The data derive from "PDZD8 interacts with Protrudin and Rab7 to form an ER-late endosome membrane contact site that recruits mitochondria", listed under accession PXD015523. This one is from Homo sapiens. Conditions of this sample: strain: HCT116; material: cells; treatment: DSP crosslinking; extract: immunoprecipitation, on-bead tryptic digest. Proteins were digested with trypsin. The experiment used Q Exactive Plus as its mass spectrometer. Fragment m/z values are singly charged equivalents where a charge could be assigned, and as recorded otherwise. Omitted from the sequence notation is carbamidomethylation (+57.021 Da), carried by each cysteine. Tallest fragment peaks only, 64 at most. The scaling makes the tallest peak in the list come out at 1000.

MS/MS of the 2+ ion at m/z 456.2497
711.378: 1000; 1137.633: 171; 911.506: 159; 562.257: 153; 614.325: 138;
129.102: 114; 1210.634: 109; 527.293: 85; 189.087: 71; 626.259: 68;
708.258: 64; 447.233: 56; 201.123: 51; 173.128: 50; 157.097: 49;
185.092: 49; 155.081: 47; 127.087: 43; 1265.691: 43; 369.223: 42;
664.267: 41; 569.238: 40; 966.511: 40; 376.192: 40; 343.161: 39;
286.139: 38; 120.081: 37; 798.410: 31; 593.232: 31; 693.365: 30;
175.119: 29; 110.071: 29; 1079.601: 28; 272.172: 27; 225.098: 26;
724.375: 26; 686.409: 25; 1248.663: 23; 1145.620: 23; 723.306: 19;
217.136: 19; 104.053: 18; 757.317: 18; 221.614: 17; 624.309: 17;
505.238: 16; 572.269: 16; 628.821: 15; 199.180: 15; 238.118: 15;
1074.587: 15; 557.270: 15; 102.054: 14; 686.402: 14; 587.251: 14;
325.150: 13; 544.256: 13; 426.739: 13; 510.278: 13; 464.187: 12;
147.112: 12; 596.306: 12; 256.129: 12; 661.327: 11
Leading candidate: LSPSASPPR
Match confidence: 99%
PTMs: none
Formula: C39H66N12O13
Precursor error: -2.6 ppm
Explained intensity: 47%
Bonds covered: 7 of 8
Species: Homo sapiens
Annotated peaks: internal SP-CO at 157.097 | a2 at 173.128 | y1 at 175.119 | internal SP at 185.092 | b2 at 201.123 | internal PSA-H2O at 238.118 | internal PSA at 256.129 | y2 at 272.172 | internal SPSA at 343.161 | y3 at 369.223 | y5 at 527.293 | y6 at 614.325 | y7-H2O at 693.365 | y7 at 711.378 | y8 at 798.410